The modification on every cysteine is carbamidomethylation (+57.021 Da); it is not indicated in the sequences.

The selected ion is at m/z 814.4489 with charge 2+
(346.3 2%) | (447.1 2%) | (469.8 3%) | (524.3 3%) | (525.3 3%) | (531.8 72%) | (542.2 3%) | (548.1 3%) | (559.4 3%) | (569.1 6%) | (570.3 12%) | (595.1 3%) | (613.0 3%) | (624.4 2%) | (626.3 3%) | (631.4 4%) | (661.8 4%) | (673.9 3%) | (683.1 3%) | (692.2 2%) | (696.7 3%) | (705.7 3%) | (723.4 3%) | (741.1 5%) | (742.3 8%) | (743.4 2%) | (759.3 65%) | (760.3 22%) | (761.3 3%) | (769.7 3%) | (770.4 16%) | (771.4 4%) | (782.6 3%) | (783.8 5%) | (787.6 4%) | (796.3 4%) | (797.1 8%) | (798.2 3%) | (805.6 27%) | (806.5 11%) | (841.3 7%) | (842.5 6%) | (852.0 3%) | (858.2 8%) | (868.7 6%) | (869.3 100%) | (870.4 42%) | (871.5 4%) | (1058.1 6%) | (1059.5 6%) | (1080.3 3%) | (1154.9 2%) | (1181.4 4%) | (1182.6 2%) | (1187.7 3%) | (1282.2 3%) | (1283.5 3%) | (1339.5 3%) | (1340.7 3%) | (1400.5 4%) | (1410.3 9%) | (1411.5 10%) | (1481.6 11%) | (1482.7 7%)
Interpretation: ARAAAESIVPNTTGAAK (0.99)
PTMs: none; Theoretical neutral mass: 1626.8689 Da; Explained intensity: 70%; Bonds covered: 9 of 16; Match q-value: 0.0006; From protein: Glyceraldehyde-3-phosphate dehydrogenase (C8U37_105161, A0A2T5IN64); Organism: Trichococcus patagoniensis; Measured neutral mass: 1626.883 Da; Order not shown by the fragments: A1-R2, S7-I8, P10-N11, T13-G14
Peak annotations:
  447.1 y5
  531.8 b11-H2O^2+
  542.2 a6
  548.1 y6
  570.3 b6
  742.3 y8-NH3 or a8
  759.3 y8
  760.3 y8 iso1
  770.4 b8
  771.4 b8 iso1
  805.6 p-H2O^2+
  858.2 y9
  869.3 b9
  870.4 b9 iso1
  1080.3 b11
  1181.4 b12
  1187.7 y12
  1339.5 b14
  1400.5 y15
  1481.6 b16
  1482.7 b16 iso1

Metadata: The sample comes from Trichococcus patagoniensis. Recorded for this sample: strain: DSM 18806T; material: cells; treatment: growth at 30 °C; extract: French press lysate, in-gel tryptic digest; fraction: gel slice d. The proteins underwent trypsin digestion. MS instrument: LTQ Orbitrap | fragmentation: CID. The fragment scans are low resolution (about ±0.5 m/z).